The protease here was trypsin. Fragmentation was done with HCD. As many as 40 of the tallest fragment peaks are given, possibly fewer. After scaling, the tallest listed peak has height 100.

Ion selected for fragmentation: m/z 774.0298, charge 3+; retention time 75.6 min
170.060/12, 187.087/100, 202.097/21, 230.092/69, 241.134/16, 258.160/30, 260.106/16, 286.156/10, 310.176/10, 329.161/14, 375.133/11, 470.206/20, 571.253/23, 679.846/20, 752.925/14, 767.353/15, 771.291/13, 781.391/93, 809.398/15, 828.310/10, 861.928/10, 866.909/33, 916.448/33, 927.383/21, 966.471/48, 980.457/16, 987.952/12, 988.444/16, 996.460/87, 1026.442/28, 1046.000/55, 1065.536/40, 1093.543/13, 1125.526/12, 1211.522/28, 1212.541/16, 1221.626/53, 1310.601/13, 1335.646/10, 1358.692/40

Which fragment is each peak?
310.18	y2
470.21	y3
571.25	y4
781.39	y6
966.47	y8
1065.54	y9
1221.63	y11
1358.69	y12
679.85	y12^2
809.40	y14^2
866.91	y15^2
916.45	y16^2
996.46	y17^2
1046.00	y18^2
230.09	b1
329.16	b2
987.95	y17-17^2
202.10	a1
260.11	internal-VC[Carbamidomethyl]
375.13	internal-C[Carbamidomethyl]VD

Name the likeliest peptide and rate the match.
[Carbamyl]-WVC[Carbamidomethyl]VDC[Carbamidomethyl]VHGVVGQPLTC[Carbamidomethyl]YK
Estimated probability: 0.99